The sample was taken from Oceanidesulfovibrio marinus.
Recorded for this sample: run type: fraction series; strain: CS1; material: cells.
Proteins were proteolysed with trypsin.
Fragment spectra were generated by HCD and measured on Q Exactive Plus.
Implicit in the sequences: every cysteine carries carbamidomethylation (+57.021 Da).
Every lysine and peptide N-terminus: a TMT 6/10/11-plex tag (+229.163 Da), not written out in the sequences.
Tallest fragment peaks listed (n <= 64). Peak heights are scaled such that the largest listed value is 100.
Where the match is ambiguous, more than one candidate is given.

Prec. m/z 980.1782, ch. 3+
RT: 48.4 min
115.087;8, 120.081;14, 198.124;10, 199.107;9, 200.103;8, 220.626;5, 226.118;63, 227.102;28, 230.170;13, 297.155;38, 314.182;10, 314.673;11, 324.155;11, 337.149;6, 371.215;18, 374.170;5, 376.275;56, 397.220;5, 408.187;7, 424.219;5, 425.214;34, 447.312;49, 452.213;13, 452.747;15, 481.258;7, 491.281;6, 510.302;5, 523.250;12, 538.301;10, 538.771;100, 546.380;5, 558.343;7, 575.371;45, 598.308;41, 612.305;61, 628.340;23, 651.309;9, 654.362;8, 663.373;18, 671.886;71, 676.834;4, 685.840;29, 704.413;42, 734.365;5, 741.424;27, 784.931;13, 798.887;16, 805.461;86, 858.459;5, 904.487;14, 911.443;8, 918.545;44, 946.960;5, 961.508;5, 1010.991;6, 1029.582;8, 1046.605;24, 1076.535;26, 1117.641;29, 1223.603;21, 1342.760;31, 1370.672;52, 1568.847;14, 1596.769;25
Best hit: FNHLYGDFFPEPQAQLTEQAK (prob. 0.99)
PTMs: only the fixed ones | Chemical formula: C131[13C]8H202N30[15N]2O38 | Theoretical neutral mass: 2937.5067 Da | Mass error: +2.1 ppm | Cleavages seen: 18 of 20 | Taxon: Oceanidesulfovibrio marinus | Observed mass: 2937.513 Da
Peak annotations: immonium F at 120.081, internal PQ-28 at 198.124, internal PE-28 at 199.107, internal QA at 200.103, internal PQ at 226.118, internal PE at 227.102, whole tag at 230.170, internal PQA at 297.155, b3(2+) at 314.673, internal PEP at 324.155, b4(2+) at 371.215, internal FPE at 374.170, y1 at 376.275, internal PQAQ at 425.214, y2 at 447.312, internal PEPQ at 452.213, b5(2+) at 452.747, b6(2+) at 481.258, b2 at 491.281, internal PEPQA at 523.250, internal PQAQL at 538.301, b7(2+) at 538.771, y3-17 at 558.343, y3 at 575.371, b8(2+) at 612.305, b3 at 628.340, internal PEPQAQ at 651.309, y10-17(2+) at 663.373, y10(2+) at 671.886, b9-18(2+) at 676.834, b9(2+) at 685.840, y4 at 704.413, b10(2+) at 734.365, b4 at 741.424, y12(2+) at 784.931, b11(2+) at 798.887, y5 at 805.461, y13(2+) at 858.459, b5 at 904.487, b13(2+) at 911.443, y6 at 918.545, b14(2+) at 946.960, b6 at 961.508, b15(2+) at 1010.991, y7-17 at 1029.582, y7 at 1046.605, b7 at 1076.535, y8 at 1117.641, b8 at 1223.603, y10 at 1342.760, b9 at 1370.672, y12 at 1568.847, b11 at 1596.769